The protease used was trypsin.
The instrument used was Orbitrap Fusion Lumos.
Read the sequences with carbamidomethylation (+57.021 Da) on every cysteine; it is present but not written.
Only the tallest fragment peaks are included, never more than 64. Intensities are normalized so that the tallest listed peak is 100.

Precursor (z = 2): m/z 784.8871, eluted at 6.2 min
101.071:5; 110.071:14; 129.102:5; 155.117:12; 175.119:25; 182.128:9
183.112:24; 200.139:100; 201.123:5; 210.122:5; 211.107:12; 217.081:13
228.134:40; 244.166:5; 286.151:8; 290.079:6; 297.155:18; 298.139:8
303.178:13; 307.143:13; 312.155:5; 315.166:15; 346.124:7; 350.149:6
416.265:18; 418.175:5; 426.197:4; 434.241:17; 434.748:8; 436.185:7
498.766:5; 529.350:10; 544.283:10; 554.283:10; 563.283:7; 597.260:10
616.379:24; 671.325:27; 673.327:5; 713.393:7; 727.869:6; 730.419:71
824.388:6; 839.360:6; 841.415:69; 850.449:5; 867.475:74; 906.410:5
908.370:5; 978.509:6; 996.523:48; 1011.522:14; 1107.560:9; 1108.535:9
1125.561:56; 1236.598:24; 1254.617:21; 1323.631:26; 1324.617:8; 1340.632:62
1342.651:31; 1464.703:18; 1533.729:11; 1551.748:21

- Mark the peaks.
  101.071 imm(Q); 110.071 imm(H); 175.119 y1; 183.112 int. LS-H2O; 200.139 a2; 201.123 int. LS; 210.122 b2-H2O; 211.107 b2-NH3; 217.081 int. SE; 228.134 b2; 286.151 y2-NH3; 297.155 b3-H2O; 298.139 b3-NH3; 303.178 y2; 315.166 b3; 346.124 int. SEE; 416.265 y3; 426.197 b4-H2O; 434.241 y7++; 498.766 y8++; 529.350 y4; 554.283 y9-H2O++; 563.283 y9++; 616.379 y5; 671.325 y11++; 713.393 y6-NH3; 727.869 y12++; 730.419 y6; 839.360 b7; 850.449 y7-NH3; 867.475 y7; 978.509 y8-H2O; 996.523 y8; 1107.560 y9-H2O; 1108.535 y9-NH3; 1125.561 y9; 1236.598 y10-H2O; 1254.617 y10; 1323.631 y11-H2O; 1324.617 y11-NH3

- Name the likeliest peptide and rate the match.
  NLSEEEHNSIIQR (secure)

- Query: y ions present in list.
  y1, y2, y3, y4, y5, y6, y7, y8, y9, y10, y11 and y12.

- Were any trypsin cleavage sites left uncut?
  It has none.

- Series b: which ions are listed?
  b2, b3 and b7.

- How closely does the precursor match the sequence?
  Theoretical m/z 784.8868; mass error +0.4 ppm.